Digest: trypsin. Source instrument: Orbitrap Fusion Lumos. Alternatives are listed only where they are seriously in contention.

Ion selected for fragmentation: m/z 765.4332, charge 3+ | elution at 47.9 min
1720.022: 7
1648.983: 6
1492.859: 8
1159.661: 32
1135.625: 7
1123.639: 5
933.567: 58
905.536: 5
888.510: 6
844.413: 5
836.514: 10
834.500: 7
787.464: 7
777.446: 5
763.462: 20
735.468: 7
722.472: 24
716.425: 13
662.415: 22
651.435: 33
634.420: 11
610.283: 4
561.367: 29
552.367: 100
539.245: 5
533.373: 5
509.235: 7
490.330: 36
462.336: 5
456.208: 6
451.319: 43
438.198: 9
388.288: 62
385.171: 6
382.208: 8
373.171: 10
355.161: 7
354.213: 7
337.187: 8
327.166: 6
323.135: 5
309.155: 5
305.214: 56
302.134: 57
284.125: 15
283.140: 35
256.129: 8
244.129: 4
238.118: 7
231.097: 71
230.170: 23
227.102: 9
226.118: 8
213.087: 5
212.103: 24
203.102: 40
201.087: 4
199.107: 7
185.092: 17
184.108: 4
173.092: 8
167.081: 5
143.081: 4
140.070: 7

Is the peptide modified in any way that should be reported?
Yes. Present: a TMTpro tag on K9 and a TMTpro tag on K17.

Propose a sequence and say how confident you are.
TEAATTAGK(tmtpro)PEPNAVTK(tmtpro) [high]

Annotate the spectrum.
ion	m/z
int AA	143.08
int AT	173.09
int PN-CO	184.11
int PE-CO	199.11
int EA	201.09
a2	203.10
int PN	212.10
b2-H2O	213.09
int AAT-H2O	226.12
int PE	227.10
b2	231.10
int AAT	244.13
int PNA	283.14
b3-H2O	284.13
b3	302.13
intact tag	305.21
b4-H2O	355.16
b4	373.17
int PNAV	382.21
int PEPN	438.20
y1	451.32
b5-H2O	456.21
int GK(tmtpro)-CO	462.34
int GK(tmtpro)	490.33
int PEPNA	509.24
y2	552.37
int AGK(tmtpro)	561.37
y3	651.44
int TAGK(tmtpro)	662.42
int GK(tmtpro)PE	716.43
y4	722.47
y5	836.51
y6	933.57
b9	1135.63
y8	1159.66
y10	1648.98
y11	1720.02

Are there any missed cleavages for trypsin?
Missed cleavages: none.